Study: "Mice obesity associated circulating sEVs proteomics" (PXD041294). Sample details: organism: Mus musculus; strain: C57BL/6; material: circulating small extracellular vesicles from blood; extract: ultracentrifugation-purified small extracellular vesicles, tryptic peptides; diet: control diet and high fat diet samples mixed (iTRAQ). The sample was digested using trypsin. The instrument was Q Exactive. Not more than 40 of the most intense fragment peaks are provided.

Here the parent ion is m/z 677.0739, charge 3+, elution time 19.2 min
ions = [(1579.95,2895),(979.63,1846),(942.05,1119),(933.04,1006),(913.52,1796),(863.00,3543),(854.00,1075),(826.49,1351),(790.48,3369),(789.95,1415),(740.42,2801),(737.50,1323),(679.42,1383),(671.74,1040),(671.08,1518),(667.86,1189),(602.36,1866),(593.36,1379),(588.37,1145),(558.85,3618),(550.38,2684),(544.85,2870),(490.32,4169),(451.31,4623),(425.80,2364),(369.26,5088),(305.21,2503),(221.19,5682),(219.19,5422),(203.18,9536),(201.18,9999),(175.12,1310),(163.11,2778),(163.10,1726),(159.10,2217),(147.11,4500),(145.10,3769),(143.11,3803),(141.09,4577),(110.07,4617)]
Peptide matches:
* (+304.21)-K(+304.21)IEHSFEVK(+304.21) (99%)
Formula: C72[13C]21H153N22[15N]3O24
Explained intensity: 38%
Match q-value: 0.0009
Order taken from the database: none
What each peak is:
m/z 369.26: b1²⁺
m/z 451.31: y1
m/z 110.07: imm. H
m/z 490.32: b3²⁺
m/z 558.85: b4²⁺
m/z 740.42: b7²⁺
m/z 550.38: y2
m/z 305.21: cleaved tag
m/z 425.80: b2²⁺
m/z 602.36: b5²⁺
m/z 979.63: b3
m/z 913.52: y5
m/z 671.08: precursor-H2O³⁺
m/z 789.95: b8²⁺
m/z 679.42: y3
m/z 593.36: b5-H2O²⁺
m/z 826.49: y4
m/z 737.50: b1